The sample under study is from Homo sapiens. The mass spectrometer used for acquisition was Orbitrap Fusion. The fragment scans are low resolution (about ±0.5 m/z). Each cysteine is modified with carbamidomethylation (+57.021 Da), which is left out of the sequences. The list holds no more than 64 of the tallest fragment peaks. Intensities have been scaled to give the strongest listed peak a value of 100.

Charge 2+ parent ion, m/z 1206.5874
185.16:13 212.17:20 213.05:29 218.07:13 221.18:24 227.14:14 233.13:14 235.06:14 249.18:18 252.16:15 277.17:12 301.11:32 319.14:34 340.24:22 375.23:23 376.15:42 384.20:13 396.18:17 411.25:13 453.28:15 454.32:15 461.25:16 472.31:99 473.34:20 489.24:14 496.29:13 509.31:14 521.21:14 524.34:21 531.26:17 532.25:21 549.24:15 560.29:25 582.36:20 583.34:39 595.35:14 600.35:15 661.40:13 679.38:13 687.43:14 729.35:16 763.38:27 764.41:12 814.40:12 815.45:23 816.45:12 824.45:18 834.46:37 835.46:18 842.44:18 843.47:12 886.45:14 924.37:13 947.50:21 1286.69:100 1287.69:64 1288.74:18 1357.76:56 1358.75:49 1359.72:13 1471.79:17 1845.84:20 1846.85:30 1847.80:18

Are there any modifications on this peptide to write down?
Yes. Modification(s): a heavy SILAC label on K21.

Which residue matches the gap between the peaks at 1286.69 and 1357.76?
The distance between the peaks is 71.07, which fits the residue mass of alanine (A), 71.04.

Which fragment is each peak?
212.17 → y2
221.18 → a2
249.18 → b2
375.23 → y3
454.32 → y4-H2O
472.31 → y4
473.34 → y4 13C
549.24 → b5-H2O
582.36 → y5-H2O
583.34 → y5-NH3
595.35 → y10²⁺
600.35 → y5
679.38 → y12²⁺
763.38 → y6
764.41 → y6 13C
834.46 → y7
835.46 → y7 13C
924.37 → b8-H2O
947.50 → y8
1286.69 → y11
1287.69 → y11 13C
1357.76 → y12
1358.75 → y12 13C
1845.84 → y16

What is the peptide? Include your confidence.
TFCGTPDYIAPEIIAYQPYGK(+8.01)
Confidence: near certain
Runners-up: nothing close

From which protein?
Protein kinase C alpha type (PRKCA, P17252), residues 497 to 517 (not unique: other genes encoding it, 2).

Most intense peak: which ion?
The signal at m/z 1286.69 corresponds to y11, namely the last 11 residues (PEIIAYQPYGK), charge 1+.

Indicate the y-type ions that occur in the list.
y2, y3, y4, y5, y6, y7, y8, y10, y11, y12 and y16.